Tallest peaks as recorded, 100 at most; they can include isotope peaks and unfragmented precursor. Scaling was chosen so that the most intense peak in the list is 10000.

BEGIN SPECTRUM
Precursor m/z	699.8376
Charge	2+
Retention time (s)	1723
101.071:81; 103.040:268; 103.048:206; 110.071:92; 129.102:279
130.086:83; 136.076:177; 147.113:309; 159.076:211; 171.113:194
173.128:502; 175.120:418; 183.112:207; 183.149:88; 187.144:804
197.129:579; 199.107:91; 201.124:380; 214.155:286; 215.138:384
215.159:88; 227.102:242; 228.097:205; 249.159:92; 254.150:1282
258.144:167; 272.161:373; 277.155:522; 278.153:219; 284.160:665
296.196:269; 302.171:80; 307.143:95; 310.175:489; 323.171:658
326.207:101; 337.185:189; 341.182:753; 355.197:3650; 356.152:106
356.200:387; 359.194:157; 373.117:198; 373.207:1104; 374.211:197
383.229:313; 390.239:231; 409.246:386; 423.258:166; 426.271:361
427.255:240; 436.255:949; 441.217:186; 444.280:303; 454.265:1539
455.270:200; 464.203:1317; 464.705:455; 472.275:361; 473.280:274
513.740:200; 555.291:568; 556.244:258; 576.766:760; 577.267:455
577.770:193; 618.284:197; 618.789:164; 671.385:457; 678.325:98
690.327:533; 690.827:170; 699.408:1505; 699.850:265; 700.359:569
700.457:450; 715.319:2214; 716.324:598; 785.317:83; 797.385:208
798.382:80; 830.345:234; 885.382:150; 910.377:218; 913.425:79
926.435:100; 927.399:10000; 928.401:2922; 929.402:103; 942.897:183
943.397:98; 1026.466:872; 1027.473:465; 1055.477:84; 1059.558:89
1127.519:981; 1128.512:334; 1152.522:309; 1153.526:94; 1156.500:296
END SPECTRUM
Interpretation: ASITVPDC[+57.0215]PGPER
How sure: firm
Mass error: -0.2 ppm | Backbone bonds with an ion: 8 of 12 | Source protein: K Homology domain-containing protein (PSYICH_LOCUS11688, A0A9P0GCQ7) | Position in protein: 60-72 | Taxon: Psylliodes chrysocephalus | Neutral mass: 1397.661 Da | Order not shown by the fragments: A1-S2, P9-E12
Annotation: 927.399 [y_8]; 355.197 [b_4-H2O]; 928.401 [y_8 M+1]; 715.319 [y_6]; 454.265 [b_5-H2O]; 464.203 [y_8++]; 254.150 [b_3-H2O]; 373.207 [b_4]; 1127.519 [y_10]; 1026.466 [y_9]; 187.144 [internal IT-CO]; 284.160 [internal SIT-H2O]; 716.324 [y_6 M+1]; 197.129 [internal VP]; 555.291 [y_5]; 173.128 [internal SI-CO]; 1027.473 [y_9 M+1]; 464.705 [y_8++ M+1]; 175.120 [y_1]; 356.200 [b_4-H2O M+1]; 215.138 [internal IT]; 201.124 [internal SI]; 272.161 [b_3]; 472.275 [b_5]; 444.280 [a_5]; 227.102 [internal PE]; 830.345 [y_7]; 910.377 [y_8-NH3]; 159.076 [b_2]; 183.112 [internal SI-H2O]; 455.270 [b_5-H2O M+1]; 513.740 [y_9++]; 373.117 [internal PDC[+57.0215]]; 374.211 [b_4 M+1]; 929.402 [y_8 M+2]; 199.107 [internal PE-CO]; 302.171 [internal SIT]

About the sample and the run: Organism of origin: Psylliodes chrysocephalus. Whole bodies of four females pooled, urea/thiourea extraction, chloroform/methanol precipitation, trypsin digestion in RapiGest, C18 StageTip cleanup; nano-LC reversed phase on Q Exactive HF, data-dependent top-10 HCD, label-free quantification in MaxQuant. The sample: material: whole body, adult females (pool of 4). Proteins were subjected to digestion with trypsin. Fragmentation technique: HCD.